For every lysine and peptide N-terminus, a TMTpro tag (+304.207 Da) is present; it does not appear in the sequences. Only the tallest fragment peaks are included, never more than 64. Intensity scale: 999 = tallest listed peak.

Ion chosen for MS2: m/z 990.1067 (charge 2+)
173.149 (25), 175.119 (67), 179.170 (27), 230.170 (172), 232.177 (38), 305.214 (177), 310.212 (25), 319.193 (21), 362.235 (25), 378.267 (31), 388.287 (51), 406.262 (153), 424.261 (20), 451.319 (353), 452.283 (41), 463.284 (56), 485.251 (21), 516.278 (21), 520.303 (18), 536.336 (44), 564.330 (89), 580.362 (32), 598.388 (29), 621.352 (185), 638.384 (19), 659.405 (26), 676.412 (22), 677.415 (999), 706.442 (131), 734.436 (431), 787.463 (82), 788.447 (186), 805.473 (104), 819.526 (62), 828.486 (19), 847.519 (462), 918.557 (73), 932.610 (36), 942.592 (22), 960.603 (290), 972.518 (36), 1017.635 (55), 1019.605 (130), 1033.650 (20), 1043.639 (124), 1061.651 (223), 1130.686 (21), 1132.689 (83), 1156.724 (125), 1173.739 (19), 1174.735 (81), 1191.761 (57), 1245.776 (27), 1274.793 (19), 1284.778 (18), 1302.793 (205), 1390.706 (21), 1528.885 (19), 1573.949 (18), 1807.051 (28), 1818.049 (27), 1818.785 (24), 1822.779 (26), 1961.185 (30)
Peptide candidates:
1. TGTGLLLTLQPEK (99%)
Mods: only the fixed ones | Monoisotopic mass: 1978.1960 Da | Precursor error: +1.5 ppm | Share of listed intensity explained: 84% | Cleavages seen: 12 of 12 | From protein: Lysosomal acid glucosylceramidase (Gba1, P17439) | Residues: 80-92 | Measured neutral mass: 1978.199 Da
Identified fragments:
  451.319 y(1)
  580.362 y(2)
  677.415 y(3)
  805.473 y(4)
  918.557 y(5)
  1019.605 y(6)
  1132.689 y(7)
  1245.776 y(8)
  1573.949 y(12)
  406.262 b(1)
  463.284 b(2)
  564.330 b(3)
  621.352 b(4)
  734.436 b(5)
  847.519 b(6)
  960.603 b(7)
  1061.651 b(8)
  1174.735 b(9)
  1302.793 b(10)
  1528.885 b(12)
  659.405 y(3)-H2O
  787.463 y(4)-H2O
  788.447 y(4)-NH3
  942.592 b(7)-H2O
  1043.639 b(8)-H2O
  1156.724 b(9)-H2O
  1284.778 b(10)-H2O
  378.267 a(1)
  536.336 a(3)
  706.442 a(5)
  819.526 a(6)
  932.610 a(7)
  1033.650 a(8)
  1274.793 a(10)
  305.214 cleaved tag

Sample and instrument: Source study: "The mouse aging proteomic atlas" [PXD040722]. The sample analysed here came from Mus musculus. Proteolysis was carried out with trypsin. Spectra from Orbitrap Fusion Lumos.